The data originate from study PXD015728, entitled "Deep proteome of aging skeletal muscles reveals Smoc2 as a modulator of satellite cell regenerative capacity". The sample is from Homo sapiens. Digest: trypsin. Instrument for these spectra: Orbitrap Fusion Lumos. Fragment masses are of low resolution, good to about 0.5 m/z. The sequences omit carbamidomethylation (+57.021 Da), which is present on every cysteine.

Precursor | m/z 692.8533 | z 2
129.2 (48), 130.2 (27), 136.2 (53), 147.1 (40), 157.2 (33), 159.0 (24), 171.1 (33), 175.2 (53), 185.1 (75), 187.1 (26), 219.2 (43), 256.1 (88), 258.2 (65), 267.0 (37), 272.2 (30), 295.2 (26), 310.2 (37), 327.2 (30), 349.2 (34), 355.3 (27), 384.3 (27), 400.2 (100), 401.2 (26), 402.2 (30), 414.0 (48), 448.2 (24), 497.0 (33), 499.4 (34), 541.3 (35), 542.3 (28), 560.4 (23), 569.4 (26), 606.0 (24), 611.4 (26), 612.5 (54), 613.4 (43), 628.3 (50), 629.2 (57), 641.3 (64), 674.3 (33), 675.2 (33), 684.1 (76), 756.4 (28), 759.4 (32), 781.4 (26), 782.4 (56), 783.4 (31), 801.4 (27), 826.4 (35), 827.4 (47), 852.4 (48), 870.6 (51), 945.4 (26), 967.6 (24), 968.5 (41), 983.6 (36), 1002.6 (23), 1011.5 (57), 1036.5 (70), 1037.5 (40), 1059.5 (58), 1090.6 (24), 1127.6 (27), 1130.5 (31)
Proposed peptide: CPGSVNEKLPQR
Reliability: very high
Other possibilities: none
PTMs: only the fixed ones
Error: -0.6 ppm
Bonds covered: 5 of 11
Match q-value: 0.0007
Protein's organism: Homo sapiens
Measured neutral mass: 1383.692 Da
Order taken from the database: C1-P2, G3-S4, V5-E7, K8-L9, P10-Q11
Peak identities: y1-H2O = 157.2; y1 = 175.2; b2 = 258.2; b4-H2O = 384.3; y3 = 400.2; y3 13C = 401.2; b4 = 402.2; b11^2+ = 606.0; y5 = 641.3; p-H2O^2+ = 684.1; b9-H2O = 967.6; y8 = 983.6; y10 = 1127.6